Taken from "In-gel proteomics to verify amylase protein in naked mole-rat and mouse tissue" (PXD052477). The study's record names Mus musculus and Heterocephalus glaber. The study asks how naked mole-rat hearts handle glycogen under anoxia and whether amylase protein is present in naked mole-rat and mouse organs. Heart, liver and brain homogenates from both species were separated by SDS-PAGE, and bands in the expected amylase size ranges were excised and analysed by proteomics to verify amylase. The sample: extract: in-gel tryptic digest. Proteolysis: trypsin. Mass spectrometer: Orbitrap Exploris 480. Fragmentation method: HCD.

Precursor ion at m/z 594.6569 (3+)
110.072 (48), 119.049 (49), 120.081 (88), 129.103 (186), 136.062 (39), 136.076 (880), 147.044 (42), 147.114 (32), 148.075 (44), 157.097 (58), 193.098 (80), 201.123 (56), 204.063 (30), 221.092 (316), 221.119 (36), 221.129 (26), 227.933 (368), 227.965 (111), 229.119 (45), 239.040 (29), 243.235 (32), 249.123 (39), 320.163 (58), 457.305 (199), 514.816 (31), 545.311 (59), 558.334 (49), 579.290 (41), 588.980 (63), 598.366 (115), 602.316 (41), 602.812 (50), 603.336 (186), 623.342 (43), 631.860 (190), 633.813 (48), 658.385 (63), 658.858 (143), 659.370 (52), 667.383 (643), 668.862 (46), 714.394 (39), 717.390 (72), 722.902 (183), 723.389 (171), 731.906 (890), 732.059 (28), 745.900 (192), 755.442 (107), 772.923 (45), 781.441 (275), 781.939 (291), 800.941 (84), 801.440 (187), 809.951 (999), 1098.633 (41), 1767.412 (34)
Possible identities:
#1 YGVEAFSDVLRREIK, probability 0.99
PTMs: none; Molecular formula: C80H128N22O24; Precursor error: +0.9 ppm; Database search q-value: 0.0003; Protein: 17-beta-hydroxysteroid dehydrogenase type 6 (HSD17B6, G5BB63); Protein positions: 181-195; Precursor neutral mass: 1780.949 Da
Fragment ions: {"y1": 147.114, "y7++": 457.305, "y8++": 514.816, "y9++": 558.334, "y10++": 631.860, "y11++": 667.383, "y12++": 731.906, "y13++": 781.441, "y14++": 809.951, "b2": 221.092, "b3": 320.163, "y1-H2O": 129.103, "y9-NH3": 1098.633, "y10-NH3++": 623.342, "y11-H2O++": 658.385, "y12-H2O++": 722.902, "y12-NH3++": 723.389, "y13-NH3++": 772.923, "y14-H2O++": 800.941, "y14-NH3++": 801.440, "a2": 193.098, "prec-NH3+++": 588.980, "internal-GV": 157.097, "internal-VE-CO": 201.123, "internal-VE": 229.119, "imm(F)": 120.081, "imm(Y)": 136.076, "y13++ iso1": 781.939}